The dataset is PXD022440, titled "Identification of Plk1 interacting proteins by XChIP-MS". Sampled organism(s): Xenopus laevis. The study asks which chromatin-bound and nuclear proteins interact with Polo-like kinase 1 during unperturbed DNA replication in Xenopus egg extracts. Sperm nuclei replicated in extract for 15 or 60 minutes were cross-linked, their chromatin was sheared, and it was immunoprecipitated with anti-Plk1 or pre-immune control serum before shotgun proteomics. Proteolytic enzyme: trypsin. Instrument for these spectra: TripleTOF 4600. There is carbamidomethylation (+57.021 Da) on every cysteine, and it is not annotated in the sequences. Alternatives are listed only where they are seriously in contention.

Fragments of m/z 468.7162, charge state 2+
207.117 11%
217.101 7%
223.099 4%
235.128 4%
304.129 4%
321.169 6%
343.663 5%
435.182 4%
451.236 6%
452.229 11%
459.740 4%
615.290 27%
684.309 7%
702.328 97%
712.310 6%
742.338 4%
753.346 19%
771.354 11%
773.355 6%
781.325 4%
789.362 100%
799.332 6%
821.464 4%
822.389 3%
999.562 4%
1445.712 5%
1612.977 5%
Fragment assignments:
y(3)	452.229
y(4)	615.290
y(5)	702.328
y(6)	789.362
y(5)-H2O	684.309
y(6)-H2O	771.354
b(2)-H2O	217.101
b(3)-H2O	304.129
Match: FSSYNYR [99%]
Formula: C43H57N11O13 | Bond coverage: 4 of 6 | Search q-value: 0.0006 | Source protein: LYR motif-containing protein 4 (lyrm4, Q6DCS1) | Protein's organism: Xenopus laevis | Stretches of unproven order: N5-R7